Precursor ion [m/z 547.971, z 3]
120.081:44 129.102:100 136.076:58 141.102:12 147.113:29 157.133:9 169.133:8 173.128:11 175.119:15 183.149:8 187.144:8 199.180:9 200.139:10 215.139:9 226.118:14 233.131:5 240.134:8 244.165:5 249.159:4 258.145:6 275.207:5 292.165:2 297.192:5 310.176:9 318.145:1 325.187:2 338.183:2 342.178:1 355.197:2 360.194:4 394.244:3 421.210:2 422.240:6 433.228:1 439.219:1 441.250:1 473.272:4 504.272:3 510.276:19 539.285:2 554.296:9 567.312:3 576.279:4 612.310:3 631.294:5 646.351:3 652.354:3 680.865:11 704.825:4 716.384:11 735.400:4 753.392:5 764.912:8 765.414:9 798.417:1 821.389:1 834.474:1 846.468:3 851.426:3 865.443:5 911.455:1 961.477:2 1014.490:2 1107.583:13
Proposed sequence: IPAGPVPEKWKEYK
Assignment confidence: confident, 99%
Theoretical neutral mass: 1640.8926 Da
Bond coverage: 11 of 13
Neutral mass: 1640.891 Da
Ion assignments: 129.102 [y1-H2O]; 136.076 [Y immonium]; 147.113 [y1]; 183.149 [a2]; 226.118 [internal PAG]; 292.165 [y2-H2O]; 310.176 [y2]; 325.187 [internal AGPV]; 355.197 [internal PEK]; 421.210 [y3-H2O]; 422.240 [internal PAGPV]; 439.219 [y3]; 441.250 [y6++]; 510.276 [y13+++]; 554.296 [y8++]; 567.312 [y4]; 652.354 [y10++]; 680.865 [y11++]; 716.384 [y12++]; 753.392 [y5]; 764.912 [y13++]; 765.414 [y13++ isotope]; 798.417 [internal PEKWKE]; 1107.583 [y8]

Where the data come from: The digestion used trypsin. The experiment used Q Exactive HF as its mass spectrometer.